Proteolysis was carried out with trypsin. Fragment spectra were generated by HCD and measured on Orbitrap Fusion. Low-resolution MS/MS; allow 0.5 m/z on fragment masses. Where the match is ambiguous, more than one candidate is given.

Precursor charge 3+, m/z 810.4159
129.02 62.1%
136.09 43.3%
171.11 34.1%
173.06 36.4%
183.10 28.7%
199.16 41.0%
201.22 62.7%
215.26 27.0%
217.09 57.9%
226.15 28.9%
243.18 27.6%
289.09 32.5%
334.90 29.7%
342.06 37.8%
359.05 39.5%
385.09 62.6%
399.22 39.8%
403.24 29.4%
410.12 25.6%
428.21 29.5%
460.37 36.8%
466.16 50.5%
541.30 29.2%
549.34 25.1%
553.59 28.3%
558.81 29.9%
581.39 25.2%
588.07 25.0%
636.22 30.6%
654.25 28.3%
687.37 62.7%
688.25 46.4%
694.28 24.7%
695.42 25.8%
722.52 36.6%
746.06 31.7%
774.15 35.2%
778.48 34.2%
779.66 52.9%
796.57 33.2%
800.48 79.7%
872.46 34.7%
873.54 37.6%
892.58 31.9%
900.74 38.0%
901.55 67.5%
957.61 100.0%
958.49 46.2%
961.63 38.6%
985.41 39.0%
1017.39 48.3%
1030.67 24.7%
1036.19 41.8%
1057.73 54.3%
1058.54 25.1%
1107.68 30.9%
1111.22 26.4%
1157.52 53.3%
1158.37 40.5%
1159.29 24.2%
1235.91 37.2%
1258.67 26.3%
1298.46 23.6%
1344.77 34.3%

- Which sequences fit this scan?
  TDVSILGGMIVSVGDKYIDMSTK
Match probability: 0.99

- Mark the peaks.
  y1-H2O: 129.02
imm(Y): 136.09
b2: 217.09
y3 or b7-H2O++: 334.90
b4: 403.24
y4: 466.16
y5: 581.39
y6: 694.28
y14++: 778.48
y16++: 872.46
y17++: 900.74
y18++: 957.61
y8: 985.41
y20++: 1057.73
y10: 1157.52
y10 M+1: 1158.37

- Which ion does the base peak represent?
  m/z 957.61 is identified as y18++, representing the last 18 residues (LGGMIVSVGDKYIDMSTK), charge 2+.

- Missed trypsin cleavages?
  Total missed: 1 (after K16).

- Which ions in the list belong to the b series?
  b2 and b4.